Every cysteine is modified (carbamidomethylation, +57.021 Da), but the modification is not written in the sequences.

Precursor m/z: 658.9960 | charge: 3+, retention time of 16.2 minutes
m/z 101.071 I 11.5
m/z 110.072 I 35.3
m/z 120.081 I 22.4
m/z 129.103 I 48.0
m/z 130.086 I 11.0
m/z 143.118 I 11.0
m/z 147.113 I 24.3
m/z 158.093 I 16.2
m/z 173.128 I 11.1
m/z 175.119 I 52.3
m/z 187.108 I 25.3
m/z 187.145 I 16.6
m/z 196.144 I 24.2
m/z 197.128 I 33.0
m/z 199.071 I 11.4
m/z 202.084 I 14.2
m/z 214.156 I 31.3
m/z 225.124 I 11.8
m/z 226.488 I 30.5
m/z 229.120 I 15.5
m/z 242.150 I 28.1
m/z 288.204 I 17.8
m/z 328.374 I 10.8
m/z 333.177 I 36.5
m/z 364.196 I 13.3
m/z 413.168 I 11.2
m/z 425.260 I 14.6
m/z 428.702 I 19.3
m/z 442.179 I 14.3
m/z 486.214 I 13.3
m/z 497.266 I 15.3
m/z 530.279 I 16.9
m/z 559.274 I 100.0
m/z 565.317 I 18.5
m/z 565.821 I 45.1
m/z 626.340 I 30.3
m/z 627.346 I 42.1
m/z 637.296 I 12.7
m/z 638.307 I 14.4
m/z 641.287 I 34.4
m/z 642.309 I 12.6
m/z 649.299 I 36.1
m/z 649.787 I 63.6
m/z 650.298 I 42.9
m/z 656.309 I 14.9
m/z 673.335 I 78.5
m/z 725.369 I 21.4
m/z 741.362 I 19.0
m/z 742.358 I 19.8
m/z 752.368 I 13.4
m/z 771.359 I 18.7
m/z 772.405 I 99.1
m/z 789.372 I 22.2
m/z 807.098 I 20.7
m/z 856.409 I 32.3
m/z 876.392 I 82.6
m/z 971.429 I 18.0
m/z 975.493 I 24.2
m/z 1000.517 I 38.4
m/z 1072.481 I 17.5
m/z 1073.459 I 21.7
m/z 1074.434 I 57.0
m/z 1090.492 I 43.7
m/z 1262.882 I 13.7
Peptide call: KM[Oxidation]PVSNVIDVSETPEGEK
Probability correct: 0.98
Alternative assignments: none
Mods: oxidation on M2; Elemental formula: C83H139N21O32S; Matched intensity: 39%; Bonds covered: 10 of 17; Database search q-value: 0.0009; Taxon: Saccharomyces cerevisiae; Residues whose order the peaks leave open: K1-V4, S5-N6, E12-T13, P14-E15, G16-E17
Fragment assignments: 129.103 [y1-H2O]; 130.086 [y1-NH3]; 147.113 [y1]; 333.177 [y3]; 413.168 [internal PEGE]; 559.274 [y5]; 642.309 [y6-H2O]; 656.309 [b6-NH3]; 673.335 [b6]; 752.368 [y14++]; 771.359 [y7-H2O]; 772.405 [b7]; 789.372 [y7]; 876.392 [y8]; 1000.517 [b9]; 1072.481 [y10-H2O]; 1073.459 [y10-NH3]; 1090.492 [y10]

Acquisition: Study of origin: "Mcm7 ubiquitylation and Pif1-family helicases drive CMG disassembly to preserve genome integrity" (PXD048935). Taxon: Saccharomyces cerevisiae. Experimental condition: strain: W303 background; material: cell extract immunoprecipitate; time: mid S-phase; extract: IgG immunoprecipitation, gel lane cut into 40 slices. Digestion: trypsin. For these measurements the instrument was Orbitrap Exploris 480.